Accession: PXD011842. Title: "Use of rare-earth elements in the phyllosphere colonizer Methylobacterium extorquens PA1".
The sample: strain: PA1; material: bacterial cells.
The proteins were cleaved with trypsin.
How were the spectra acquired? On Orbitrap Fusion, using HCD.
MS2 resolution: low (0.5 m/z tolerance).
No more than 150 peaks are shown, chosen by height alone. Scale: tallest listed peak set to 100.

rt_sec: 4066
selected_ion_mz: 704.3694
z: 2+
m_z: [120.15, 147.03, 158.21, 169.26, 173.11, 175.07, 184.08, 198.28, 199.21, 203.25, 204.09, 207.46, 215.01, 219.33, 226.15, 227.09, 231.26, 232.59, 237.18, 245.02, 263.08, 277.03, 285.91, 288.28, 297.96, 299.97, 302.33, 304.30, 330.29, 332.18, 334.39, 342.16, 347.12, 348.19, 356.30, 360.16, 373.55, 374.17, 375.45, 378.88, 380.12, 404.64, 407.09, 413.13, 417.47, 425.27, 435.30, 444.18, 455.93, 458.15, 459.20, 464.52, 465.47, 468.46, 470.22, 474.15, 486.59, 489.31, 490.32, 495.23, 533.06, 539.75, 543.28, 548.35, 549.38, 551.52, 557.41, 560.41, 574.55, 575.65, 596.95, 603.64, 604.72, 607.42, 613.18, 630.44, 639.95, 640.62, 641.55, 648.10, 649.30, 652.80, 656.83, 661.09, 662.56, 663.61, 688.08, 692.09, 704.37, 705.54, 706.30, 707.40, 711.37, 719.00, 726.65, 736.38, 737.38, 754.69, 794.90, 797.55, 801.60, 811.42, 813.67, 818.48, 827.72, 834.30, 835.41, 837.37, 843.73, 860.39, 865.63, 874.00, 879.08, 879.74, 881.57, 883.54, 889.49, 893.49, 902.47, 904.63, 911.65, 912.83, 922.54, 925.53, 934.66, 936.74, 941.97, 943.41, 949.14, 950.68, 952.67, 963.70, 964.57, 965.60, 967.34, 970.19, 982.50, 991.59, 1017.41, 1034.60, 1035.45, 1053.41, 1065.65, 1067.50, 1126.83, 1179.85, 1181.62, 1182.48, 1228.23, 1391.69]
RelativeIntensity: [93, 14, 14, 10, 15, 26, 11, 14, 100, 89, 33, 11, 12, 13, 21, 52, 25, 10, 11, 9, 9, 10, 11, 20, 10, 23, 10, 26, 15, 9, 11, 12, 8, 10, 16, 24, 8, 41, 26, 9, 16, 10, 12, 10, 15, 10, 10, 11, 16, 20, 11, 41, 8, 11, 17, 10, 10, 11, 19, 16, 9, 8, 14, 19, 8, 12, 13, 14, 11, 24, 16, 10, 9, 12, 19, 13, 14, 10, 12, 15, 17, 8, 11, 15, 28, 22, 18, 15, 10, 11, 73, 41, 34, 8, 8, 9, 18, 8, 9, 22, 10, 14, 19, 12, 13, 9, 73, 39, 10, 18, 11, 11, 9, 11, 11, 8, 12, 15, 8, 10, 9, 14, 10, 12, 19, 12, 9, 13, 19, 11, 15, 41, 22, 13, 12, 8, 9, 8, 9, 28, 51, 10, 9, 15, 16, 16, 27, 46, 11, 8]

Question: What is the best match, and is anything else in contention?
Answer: LLFAQEGTLMER
Probability: 99%
Runners-up: none found

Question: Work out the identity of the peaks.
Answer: {"199.21": "a2", "120.15": "imm. F", "835.41": "y7", "227.09": "b2", "374.17": "b3", "963.70": "y8", "1034.60": "y9", "1181.62": "y10", "175.07": "y1", "304.30": "y2", "964.57": "y8+i", "548.35": "y4", "860.39": "b8", "649.30": "y5", "356.30": "b3-18", "435.30": "y3", "549.38": "y4+i"}

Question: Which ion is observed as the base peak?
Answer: Ion: a2. m/z: 199.21. Corresponds to the first 2 residues (LL), charge 1+, minus CO.